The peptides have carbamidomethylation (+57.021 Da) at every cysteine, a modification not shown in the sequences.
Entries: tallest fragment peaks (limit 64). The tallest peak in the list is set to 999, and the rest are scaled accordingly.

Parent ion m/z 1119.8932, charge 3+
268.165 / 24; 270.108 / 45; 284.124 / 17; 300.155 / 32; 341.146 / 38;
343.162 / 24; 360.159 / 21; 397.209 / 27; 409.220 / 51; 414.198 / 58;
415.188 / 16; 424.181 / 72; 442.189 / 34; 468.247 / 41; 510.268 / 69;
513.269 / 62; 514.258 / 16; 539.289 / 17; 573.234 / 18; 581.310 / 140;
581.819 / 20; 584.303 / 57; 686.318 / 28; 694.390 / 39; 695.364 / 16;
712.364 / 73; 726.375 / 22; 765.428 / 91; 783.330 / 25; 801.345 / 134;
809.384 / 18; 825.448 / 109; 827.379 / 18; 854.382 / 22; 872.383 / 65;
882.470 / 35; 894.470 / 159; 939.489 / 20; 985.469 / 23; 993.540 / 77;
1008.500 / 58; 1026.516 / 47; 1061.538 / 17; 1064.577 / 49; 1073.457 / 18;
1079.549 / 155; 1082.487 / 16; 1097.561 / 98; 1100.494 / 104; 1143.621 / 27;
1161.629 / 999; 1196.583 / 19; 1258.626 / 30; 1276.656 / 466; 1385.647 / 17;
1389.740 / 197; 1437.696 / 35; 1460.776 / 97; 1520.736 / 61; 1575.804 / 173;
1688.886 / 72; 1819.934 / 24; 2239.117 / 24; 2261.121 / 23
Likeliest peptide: AGVDAVAQLGGSAPGDATMLDALDPAVEALATSFR
How sure: confident
Alternatives: n/a
Elemental formula: C144H233N39O51S
Theoretical neutral mass: 3356.6558 Da
Precursor error: +0.6 ppm
Explained intensity: 82%
Organism: Streptomyces rimosus
Neutral mass: 3356.658 Da
Peak labels:
268.17  int. PAV
270.11  int. PGD
284.12  int. DPA
300.16  int. LDA
341.15  int. APGD
343.16  b4
360.16  int. MLD
397.21  int. ALDP
409.22  y3
414.20  b5
468.25  int. PAVEA
510.27  y4
513.27  b6
573.23  int. PGDATM
581.31  y5
584.30  b7
694.39  y6
712.36  b8
765.43  y7
825.45  b9
882.47  b10
894.47  y8
939.49  b11
993.54  y9
1026.52  b12
1064.58  y10
1079.55  b13-18
1097.56  b13
1143.62  y11-18
1161.63  y11
1276.66  y12
1389.74  y13
1437.70  b17
1460.78  y14
1520.74  b18-18
1575.80  y15
1688.89  y16
1819.93  y17
2261.12  y22

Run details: The analysed material came from Streptomyces rimosus subsp. rimosus. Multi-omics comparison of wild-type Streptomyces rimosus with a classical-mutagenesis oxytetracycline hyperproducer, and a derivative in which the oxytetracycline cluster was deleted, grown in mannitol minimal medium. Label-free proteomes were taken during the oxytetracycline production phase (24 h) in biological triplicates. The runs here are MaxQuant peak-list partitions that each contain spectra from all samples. Sample conditions: material: cells. The protein sample was treated with trypsin for digestion. What were the spectra measured on? Q Exactive HF. Note that fragments of known charge are reported as if singly charged.